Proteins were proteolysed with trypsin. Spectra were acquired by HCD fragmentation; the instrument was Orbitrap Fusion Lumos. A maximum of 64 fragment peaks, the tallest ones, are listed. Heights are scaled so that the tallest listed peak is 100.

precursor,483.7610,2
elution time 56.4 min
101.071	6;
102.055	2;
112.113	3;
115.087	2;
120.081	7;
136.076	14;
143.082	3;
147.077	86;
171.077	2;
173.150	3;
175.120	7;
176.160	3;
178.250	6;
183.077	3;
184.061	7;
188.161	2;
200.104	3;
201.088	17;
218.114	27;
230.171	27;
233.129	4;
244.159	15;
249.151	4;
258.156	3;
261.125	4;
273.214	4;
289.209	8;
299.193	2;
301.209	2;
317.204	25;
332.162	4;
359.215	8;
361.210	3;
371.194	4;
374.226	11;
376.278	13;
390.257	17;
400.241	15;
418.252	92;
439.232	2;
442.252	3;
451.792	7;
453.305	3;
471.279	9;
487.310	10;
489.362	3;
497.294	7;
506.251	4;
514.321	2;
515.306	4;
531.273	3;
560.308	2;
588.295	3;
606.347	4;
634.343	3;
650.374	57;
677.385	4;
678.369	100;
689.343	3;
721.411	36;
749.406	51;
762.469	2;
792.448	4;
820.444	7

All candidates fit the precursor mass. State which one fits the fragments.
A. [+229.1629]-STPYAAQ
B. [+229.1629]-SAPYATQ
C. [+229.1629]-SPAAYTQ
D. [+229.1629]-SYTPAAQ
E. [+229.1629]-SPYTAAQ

Choice A, [+229.1629]-STPYAAQ.

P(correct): 0.98
What each peak is: 147.077 = y1, 218.114 = y2, 317.204 = b1, 418.252 = b2, 515.306 = b3, 678.369 = b4, 749.406 = b5, 820.444 = b6, 200.104 = y2-H2O, 201.088 = y2-NH3, 400.241 = b2-H2O, 497.294 = b3-H2O, 289.209 = a1, 390.257 = a2, 487.310 = a3, 650.374 = a4, 721.411 = a5, 792.448 = a6, 115.087 = AA-CO internal, 143.082 = AA internal, 233.129 = PY-CO internal, 261.125 = PY internal, 332.162 = PYA internal, 101.071 = imm Q, 136.076 = imm Y, 230.171 = whole tag